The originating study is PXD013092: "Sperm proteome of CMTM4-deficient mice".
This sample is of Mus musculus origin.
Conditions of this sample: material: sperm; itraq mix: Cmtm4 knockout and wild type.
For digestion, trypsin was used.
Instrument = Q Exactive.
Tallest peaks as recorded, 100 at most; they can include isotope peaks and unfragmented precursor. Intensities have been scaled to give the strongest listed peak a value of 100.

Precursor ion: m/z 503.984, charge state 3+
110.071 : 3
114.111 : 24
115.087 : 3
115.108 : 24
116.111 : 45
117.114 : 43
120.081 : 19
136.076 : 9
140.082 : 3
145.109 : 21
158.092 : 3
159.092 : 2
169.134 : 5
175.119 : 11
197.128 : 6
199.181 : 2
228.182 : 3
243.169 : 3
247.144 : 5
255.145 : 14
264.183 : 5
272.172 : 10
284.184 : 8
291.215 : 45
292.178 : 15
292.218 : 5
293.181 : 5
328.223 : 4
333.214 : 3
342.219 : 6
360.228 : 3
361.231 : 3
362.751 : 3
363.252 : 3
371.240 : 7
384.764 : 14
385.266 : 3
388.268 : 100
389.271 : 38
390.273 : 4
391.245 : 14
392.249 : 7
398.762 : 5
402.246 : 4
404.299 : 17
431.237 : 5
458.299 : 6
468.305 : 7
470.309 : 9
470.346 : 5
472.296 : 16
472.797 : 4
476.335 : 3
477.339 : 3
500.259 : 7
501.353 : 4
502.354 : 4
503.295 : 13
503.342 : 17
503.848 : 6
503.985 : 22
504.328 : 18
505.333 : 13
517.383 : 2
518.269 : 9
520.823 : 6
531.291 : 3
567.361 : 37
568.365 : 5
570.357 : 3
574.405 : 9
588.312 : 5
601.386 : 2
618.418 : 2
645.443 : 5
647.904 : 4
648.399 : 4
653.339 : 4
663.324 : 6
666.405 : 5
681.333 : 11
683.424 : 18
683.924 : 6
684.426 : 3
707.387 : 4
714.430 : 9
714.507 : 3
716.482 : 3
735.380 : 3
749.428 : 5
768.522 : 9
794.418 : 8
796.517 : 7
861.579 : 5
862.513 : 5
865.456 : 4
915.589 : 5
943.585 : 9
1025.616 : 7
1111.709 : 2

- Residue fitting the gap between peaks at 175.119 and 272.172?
  The separation is 97.053, consistent with proline (P) at residue mass 97.053.

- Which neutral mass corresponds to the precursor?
  The calculation (m/z − 1.00728) × 3 returns 1508.930 Da.

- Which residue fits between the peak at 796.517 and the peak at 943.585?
  The gap comes to 147.068. The residue that fits is phenylalanine (F), residue mass 147.068.

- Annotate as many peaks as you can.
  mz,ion
175.12,y1 +R
272.17,y2 +P
371.24,y3 +V
470.31,y4 +V
567.36,y5 +P
284.18,y5 2+
714.43,y6 +F
1025.62,y9 +PTI
647.90,y11 2+ +LR
243.17,b3 2+ +(+144.10)-ALR
342.22,b5 2+ +PT
796.52,b6 +I
398.76,b6 2+
943.59,b7 +F
472.30,b7 2+
520.82,b8 2+ +P
570.36,b9 2+ +V
158.09,y1-NH3
255.15,y2-NH3
468.31,b3-NH3
666.41,b5-NH3
333.21,b5-H2O 2+
768.52,a6
915.59,a7
503.99,prec 3+
120.08,imm F
145.11,cleaved tag
114.11,reporter ion
115.11,reporter ion
116.11,reporter ion
117.11,reporter ion
472.80,b7 2+ M+1
568.37,y5 M+1

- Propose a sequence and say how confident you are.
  {"(+144.10)-ALRPTIFPVVPR": "99%"}